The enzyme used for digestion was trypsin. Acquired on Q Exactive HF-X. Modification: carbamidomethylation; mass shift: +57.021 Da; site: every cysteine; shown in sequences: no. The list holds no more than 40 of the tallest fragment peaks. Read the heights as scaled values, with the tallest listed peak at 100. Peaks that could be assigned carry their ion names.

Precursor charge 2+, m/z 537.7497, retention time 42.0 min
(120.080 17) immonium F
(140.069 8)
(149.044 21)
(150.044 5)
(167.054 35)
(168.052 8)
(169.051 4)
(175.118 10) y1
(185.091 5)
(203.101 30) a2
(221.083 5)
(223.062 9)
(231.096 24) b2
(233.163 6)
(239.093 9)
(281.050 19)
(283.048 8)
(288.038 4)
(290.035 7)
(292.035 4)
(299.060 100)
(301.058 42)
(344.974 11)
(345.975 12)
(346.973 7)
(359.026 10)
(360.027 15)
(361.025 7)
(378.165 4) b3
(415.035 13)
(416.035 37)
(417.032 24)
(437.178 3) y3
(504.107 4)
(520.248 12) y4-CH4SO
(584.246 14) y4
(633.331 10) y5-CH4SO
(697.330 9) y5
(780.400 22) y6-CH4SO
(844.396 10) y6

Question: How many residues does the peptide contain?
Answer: 8 residues long.

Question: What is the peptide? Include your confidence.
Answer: TEFLFM(+15.99)DR
Confidence: very high, 99%